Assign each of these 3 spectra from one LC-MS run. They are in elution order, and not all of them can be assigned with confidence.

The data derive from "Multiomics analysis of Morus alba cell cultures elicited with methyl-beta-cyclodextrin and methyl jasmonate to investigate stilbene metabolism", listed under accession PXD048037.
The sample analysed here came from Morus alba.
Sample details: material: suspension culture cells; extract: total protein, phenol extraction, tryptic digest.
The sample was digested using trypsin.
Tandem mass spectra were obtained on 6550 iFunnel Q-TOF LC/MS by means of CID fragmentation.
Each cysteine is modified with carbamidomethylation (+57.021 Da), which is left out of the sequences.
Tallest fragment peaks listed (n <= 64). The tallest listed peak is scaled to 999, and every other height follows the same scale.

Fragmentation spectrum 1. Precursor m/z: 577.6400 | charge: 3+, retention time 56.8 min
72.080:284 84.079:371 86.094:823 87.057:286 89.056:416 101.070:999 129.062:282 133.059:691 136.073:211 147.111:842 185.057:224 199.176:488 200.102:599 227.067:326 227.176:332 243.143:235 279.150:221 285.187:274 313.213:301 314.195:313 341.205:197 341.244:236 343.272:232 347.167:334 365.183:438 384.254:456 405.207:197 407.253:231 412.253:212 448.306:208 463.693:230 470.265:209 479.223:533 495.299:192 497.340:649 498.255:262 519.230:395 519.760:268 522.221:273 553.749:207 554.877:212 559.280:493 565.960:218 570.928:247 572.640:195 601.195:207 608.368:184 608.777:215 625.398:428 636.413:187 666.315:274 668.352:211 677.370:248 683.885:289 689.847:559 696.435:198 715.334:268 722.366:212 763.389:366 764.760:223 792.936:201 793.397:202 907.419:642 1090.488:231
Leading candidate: [Carbamyl]-IKVLQAQDDVVNSMK, probability 0.80; or IK[Carbamyl]VLQAQDDVVNSMK, probability 0.10
The site of the modification is ambiguous.
Identified fragments under the best match: {"y1+": 147.111, "y3+": 365.183, "y4+": 479.223, "y6+": 677.370, "y8+": 907.419, "y10++": 553.749, "b2+": 285.187, "b3+": 384.254, "b4+": 497.340, "b5+": 625.398, "b6+": 696.435, "b8++": 470.265, "y3-H2O+": 347.167, "y11-H2O++": 608.777, "y13-NH3++": 715.334, "b5-NH3+": 608.368, "int. VLQA": 412.253, "imm V": 72.080, "imm K-NH3": 84.079, "imm L/I": 86.094, "imm Q": 101.070}

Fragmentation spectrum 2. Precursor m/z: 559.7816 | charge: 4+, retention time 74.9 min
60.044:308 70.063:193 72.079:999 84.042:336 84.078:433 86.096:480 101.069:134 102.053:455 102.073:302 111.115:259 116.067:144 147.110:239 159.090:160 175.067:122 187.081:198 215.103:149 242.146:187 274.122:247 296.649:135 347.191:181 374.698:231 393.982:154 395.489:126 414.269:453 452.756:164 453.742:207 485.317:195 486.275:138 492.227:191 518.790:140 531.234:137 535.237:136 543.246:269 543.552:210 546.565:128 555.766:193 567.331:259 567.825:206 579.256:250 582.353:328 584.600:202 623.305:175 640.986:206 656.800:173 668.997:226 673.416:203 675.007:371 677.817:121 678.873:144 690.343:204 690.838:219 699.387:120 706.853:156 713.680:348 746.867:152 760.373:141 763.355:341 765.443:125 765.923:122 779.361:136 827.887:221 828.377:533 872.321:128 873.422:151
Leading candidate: VDTNSNLLTTITVDEPAPGLK with a calcium ion in place of two protons (+37.947 Da); the site is not settled, probability 0.30; or something unlisted, probability 0.70
Identified fragments: {"y1+": 147.110, "y4+": 414.269, "y5+": 485.317, "y6+": 582.353, "y13++": 690.343, "y14++": 746.867, "b2+": 215.103, "imm S": 60.044, "imm P": 70.063, "imm V": 72.079, "imm L/I": 86.096, "imm E": 102.053}

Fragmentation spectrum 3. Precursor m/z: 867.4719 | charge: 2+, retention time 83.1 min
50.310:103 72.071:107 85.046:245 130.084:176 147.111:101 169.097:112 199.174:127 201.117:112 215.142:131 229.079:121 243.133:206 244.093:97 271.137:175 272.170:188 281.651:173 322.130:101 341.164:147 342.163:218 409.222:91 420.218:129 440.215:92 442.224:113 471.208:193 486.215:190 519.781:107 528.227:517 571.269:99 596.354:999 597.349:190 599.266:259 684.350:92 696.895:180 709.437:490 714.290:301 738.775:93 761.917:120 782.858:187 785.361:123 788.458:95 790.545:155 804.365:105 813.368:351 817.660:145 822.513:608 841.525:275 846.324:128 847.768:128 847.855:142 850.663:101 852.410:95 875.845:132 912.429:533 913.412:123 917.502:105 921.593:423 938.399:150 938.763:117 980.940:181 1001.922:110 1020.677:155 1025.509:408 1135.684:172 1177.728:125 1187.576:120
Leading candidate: [Formyl]-EALEGADVVIIPAGVPR, probability 0.90
Mods: formylation on the N-terminus
Monoisotopic mass: 1732.9360 Da
Identified fragments: {"y2+": 272.170, "y6+": 596.354, "y7+": 709.437, "y8+": 822.513, "y9+": 921.593, "y11+": 1135.684, "y14++": 696.895, "b2+": 229.079, "b3+": 342.163, "b4+": 471.208, "b5+": 528.227, "b6+": 599.266, "b7+": 714.290, "b8+": 813.368, "b9+": 912.429, "b10+": 1025.509, "a6+": 571.269, "a8+": 785.361, "int. PA": 169.097, "int. LE": 243.133, "int. GAD": 244.093}